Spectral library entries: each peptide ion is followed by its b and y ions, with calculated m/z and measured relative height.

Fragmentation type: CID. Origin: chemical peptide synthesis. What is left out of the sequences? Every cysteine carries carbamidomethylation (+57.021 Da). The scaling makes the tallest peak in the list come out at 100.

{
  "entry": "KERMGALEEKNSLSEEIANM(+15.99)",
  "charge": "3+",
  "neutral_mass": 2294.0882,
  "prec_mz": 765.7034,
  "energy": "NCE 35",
  "moz": [280.096, 351.133, 393.718, 458.239, 464.217, 522.761, 545.286, 586.808, 593.260, 626.298, 643.830, 673.345, 687.346, 690.819, 722.303, 743.888, 755.341, 786.429, 787.404, 809.335, 847.401, 851.925, 915.472, 916.446, 922.419, 941.432, 972.988, 1008.507, 1009.451, 1019.483, 1044.514, 1065.528, 1084.004, 1251.589],
  "rel": [7.0, 8.0, 1.0, 3.0, 5.0, 3.0, 1.0, 7.0, 4.0, 4.0, 6.0, 7.0, 5.0, 6.0, 7.0, 23.0, 4.0, 2.0, 9.0, 5.0, 1.0, 17.0, 4.0, 35.0, 1.0, 2.0, 97.0, 100.0, 22.0, 4.0, 3.0, 70.0, 6.0, 1.0],
  "ion": ["y2", "y3", "b7²⁺", "b8²⁺", "y4", "b9²⁺", "b4", "b10²⁺", "y5", "y11²⁺", "b11²⁺", "b6", "b12²⁺", "y12²⁺", "y6", "b13²⁺", "y13²⁺", "b7", "b14²⁺", "y7", "y15²⁺", "b15²⁺", "b8", "b16²⁺", "y8", "y17²⁺", "b17²⁺", "b18²⁺", "y9", "y18²⁺", "b9", "b19²⁺", "y19²⁺", "y11"]
}

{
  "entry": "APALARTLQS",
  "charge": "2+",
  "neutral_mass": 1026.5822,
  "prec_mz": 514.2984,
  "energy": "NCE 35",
  "moz": [169.097, 234.108, 240.134, 302.674, 353.218, 397.748, 424.255, 430.253, 448.240, 461.777, 478.780, 580.357, 604.341, 675.378, 681.404, 788.462, 794.488, 859.500, 922.547],
  "rel": [6.0, 8.0, 7.0, 2.0, 11.0, 6.0, 7.0, 6.0, 21.0, 100.0, 38.0, 5.0, 11.0, 34.0, 5.0, 11.0, 28.0, 15.0, 2.0],
  "ion": ["b2", "y2", "b3", "y5²⁺", "b4", "b8²⁺", "b5", "y8²⁺", "y4", "b9²⁺", "y9²⁺", "b6", "y5", "y6", "b7", "y7", "b8", "y8", "b9"]
}

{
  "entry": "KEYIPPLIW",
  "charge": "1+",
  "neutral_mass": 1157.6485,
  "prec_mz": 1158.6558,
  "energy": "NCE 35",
  "moz": [421.208, 528.318, 534.292, 625.371, 631.345, 738.455, 841.482, 901.518, 954.566],
  "rel": [10.0, 3.0, 5.0, 100.0, 2.0, 5.0, 11.0, 2.0, 64.0],
  "ion": ["b3", "y4", "b4", "y5", "b5", "y6", "b7", "y7", "b8"]
}

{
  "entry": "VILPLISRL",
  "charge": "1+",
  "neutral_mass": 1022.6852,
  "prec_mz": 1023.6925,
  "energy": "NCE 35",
  "moz": [326.244, 375.235, 423.297, 488.319, 536.381, 601.403, 649.465, 698.456, 736.497, 811.540, 892.598, 924.624],
  "rel": [3.8, 6.3, 27.9, 7.6, 43.0, 2.5, 30.4, 34.2, 7.6, 17.7, 100.0, 2.5],
  "ion": ["b3", "y3", "b4", "y4", "b5", "y5", "b6", "y6", "b7", "y7", "b8", "y8"]
}

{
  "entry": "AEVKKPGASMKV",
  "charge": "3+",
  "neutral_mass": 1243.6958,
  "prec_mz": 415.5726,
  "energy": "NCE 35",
  "moz": [201.087, 300.155, 327.203, 345.186, 409.234, 464.254, 473.281, 500.268, 522.815, 556.345, 564.316, 587.337, 689.365, 817.460],
  "rel": [37.0, 7.4, 7.4, 11.1, 22.2, 33.3, 51.9, 3.7, 100.0, 7.4, 85.2, 3.7, 18.5, 7.4],
  "ion": ["b2", "b3", "b6²⁺", "y7²⁺", "y8²⁺", "y4", "y9²⁺", "b10²⁺", "y10²⁺", "b5", "b11²⁺", "y11²⁺", "y7", "y8"]
}